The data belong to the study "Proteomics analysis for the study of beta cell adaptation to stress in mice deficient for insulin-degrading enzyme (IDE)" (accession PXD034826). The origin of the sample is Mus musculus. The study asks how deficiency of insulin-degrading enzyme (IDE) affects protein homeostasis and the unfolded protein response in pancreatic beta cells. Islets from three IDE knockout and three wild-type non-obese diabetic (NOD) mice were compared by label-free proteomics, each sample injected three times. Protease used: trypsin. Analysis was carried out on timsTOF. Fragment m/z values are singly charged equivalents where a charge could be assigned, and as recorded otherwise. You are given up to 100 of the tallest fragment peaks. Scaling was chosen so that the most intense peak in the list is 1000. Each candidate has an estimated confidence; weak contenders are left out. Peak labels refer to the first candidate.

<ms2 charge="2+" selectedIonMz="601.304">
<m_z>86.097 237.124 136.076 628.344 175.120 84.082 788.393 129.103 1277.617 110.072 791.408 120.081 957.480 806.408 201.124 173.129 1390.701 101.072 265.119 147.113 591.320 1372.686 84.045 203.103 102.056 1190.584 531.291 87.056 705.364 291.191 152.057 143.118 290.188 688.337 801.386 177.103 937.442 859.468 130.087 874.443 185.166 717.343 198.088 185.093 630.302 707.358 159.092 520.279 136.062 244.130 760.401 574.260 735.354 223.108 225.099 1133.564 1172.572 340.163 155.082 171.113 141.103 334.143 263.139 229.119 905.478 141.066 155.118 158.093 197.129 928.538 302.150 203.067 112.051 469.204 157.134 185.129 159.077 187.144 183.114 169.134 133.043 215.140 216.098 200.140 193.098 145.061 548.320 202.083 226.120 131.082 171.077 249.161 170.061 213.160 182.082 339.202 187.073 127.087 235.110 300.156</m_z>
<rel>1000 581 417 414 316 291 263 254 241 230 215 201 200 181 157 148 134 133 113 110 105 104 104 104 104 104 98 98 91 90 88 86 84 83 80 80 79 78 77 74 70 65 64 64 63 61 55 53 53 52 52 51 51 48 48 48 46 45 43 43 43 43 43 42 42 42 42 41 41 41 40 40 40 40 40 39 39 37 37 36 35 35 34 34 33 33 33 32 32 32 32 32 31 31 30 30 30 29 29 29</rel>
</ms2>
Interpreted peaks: no ion series assigned
Suggested sequence: unknown
Precursor neutral mass: 1200.593 Da